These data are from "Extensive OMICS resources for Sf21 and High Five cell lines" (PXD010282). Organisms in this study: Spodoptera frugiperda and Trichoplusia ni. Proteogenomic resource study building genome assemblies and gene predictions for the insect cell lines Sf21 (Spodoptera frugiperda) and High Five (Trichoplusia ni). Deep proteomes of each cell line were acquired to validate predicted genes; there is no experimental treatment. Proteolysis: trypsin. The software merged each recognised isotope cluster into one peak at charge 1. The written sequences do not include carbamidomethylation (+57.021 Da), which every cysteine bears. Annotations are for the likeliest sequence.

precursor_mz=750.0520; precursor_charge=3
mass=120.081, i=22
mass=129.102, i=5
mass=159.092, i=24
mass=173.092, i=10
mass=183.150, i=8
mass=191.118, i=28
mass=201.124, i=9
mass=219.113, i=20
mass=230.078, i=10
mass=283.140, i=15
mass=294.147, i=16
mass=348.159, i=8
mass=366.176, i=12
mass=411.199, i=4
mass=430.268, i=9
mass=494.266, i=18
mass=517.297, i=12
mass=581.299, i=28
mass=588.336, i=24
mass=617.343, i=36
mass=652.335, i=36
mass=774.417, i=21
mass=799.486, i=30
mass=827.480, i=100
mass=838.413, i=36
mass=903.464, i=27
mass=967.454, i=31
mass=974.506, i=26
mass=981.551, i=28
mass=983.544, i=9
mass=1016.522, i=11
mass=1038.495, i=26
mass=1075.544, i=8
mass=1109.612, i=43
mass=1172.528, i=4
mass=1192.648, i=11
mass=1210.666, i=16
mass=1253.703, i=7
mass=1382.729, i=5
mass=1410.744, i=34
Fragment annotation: Imm-F at 120.081, y1-18 at 129.102, Imm-W at 159.092, int TA at 173.092, a2 at 191.118, int SL at 201.124, b2 at 219.113, int PGQ at 283.140, y2 at 294.147, b3 at 348.159, y7-17^2 at 411.199, y4-64 at 430.268, y4 at 494.266, y5-64 at 517.297, y5 at 581.299, y6-64 at 588.336, b5 at 617.343, y6 at 652.335, y7-64 at 774.417, a7 at 799.486, b7 at 827.480, y7 at 838.413, y8-64 at 903.464, y8 at 967.454, b9 at 981.551, y9 at 1038.495, y10-64 at 1075.544, b10 at 1109.612, b11-18 at 1192.648, b11 at 1210.666, b13 at 1410.744
Peptide call: AFELRPLPGQTAEWASSLM(ox)K (99%)
Precursor error: -0.7 ppm | Matched intensity: 89% | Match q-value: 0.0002 | Measured neutral mass: 2247.134 Da